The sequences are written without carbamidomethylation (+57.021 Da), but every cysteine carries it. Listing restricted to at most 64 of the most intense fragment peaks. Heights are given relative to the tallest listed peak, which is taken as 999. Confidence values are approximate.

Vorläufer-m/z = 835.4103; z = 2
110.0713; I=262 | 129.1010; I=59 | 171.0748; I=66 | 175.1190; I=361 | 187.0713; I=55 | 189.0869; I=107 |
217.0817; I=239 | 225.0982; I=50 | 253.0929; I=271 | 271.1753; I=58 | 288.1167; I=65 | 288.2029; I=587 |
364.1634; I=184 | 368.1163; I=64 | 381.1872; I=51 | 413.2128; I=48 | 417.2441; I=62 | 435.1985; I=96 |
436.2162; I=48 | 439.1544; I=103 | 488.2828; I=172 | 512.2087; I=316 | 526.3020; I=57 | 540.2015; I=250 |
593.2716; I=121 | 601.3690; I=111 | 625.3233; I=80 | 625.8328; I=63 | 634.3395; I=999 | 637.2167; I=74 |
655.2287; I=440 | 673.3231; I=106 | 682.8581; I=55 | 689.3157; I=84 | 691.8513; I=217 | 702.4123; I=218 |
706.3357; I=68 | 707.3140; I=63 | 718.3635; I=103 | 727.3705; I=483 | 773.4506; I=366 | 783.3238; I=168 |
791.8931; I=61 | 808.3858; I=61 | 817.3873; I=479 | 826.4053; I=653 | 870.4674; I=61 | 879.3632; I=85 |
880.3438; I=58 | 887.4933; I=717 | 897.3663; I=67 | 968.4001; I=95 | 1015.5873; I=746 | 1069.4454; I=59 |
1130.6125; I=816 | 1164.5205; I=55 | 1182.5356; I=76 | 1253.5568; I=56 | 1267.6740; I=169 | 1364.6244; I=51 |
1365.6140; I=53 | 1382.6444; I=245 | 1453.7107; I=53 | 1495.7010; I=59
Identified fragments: y1+ +R = 175.1190, y2+ +L = 288.2029, y3+ +E = 417.2441, y4+ +A = 488.2828, y5+ +I = 601.3690, y6+ +T = 702.4123, y7+ +A = 773.4506, y8+ +N = 887.4933, y9+ +K = 1015.5873, y10+ +D = 1130.6125, y11+ +H = 1267.6740, y11++ = 634.3395, y12++ +D = 691.8513, y13++ +A = 727.3705, y14++ +E = 791.8931, b2+ +SE = 217.0817, b3+ +A = 288.1167, b5+ +DH = 540.2015, b6+ +D = 655.2287, b7+ +K = 783.3238, b8+ +N = 897.3663, b9+ +A = 968.4001, b10+ +T = 1069.4454, b11+ +I = 1182.5356, b12+ +A = 1253.5568, b14+ +EL = 1495.7010, y2-NH3+ = 271.1753, y8-NH3+ = 870.4674, y11-NH3++ = 625.8328, y13-H2O++ = 718.3635, b6-H2O+ = 637.2167, b8-H2O+ = 879.3632, b8-NH3+ = 880.3438, b11-H2O+ = 1164.5205, a2+ = 189.0869, a5+ = 512.2087, p-H2O++ = 826.4053, internal-AD = 187.0713, internal-DH-CO = 225.0982, internal-DH = 253.0929, internal-DHD = 368.1163, internal-HDK = 381.1872, internal-ADHD = 439.1544, immonium H = 110.0713
Top hit: SEADHDKNATIAELR
Confidence: confident
Modifications: none
Explained intensity: 83%
Residues whose order the peaks leave open: none

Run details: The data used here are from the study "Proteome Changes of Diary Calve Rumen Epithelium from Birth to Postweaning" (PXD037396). Sample organism: Bos taurus. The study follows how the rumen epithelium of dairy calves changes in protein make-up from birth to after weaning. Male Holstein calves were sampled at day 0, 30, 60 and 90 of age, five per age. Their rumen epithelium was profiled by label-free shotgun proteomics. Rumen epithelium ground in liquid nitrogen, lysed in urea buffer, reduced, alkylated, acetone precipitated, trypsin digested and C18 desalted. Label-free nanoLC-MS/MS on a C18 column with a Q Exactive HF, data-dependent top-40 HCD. Sample details: strain: Holstein; material: rumen epithelium. The enzyme used for digestion was trypsin. Measured on Q Exactive HF (HCD).